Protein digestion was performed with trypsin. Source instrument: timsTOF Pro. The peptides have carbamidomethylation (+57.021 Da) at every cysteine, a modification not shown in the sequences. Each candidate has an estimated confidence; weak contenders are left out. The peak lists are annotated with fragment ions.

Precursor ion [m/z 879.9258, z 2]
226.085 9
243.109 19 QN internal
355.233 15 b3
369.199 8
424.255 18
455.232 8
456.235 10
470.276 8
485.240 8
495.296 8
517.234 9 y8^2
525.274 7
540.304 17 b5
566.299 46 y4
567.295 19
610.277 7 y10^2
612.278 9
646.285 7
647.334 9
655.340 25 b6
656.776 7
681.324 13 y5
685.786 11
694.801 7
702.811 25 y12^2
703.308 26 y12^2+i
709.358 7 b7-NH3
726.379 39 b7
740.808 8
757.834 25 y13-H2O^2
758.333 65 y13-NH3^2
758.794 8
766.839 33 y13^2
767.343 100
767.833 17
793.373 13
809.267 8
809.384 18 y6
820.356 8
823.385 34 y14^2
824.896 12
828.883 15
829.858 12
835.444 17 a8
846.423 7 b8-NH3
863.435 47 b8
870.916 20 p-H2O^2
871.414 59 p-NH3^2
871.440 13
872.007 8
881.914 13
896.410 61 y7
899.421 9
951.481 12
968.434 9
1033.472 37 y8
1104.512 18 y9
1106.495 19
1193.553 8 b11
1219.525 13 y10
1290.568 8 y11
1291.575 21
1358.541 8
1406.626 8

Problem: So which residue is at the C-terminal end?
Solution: R = arginine.

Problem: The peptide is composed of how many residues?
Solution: The peptide has 15 residues.

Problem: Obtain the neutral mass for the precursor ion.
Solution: (m/z − 1.00728) × 2 = 1757.837 Da.

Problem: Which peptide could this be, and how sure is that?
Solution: ILQNADAHSQDYVER (99%)

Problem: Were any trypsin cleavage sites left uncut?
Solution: Missed sites: 0.

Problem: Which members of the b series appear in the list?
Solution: b3, b5, b6, b7, b8 and b11.

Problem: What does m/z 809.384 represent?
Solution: That's y6 at m/z 809.384, in other words the last 6 residues (QDYVER), charge 1+.

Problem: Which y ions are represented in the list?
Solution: y4, y5, y6, y7, y8, y9, y10, y11, y12, y13 and y14.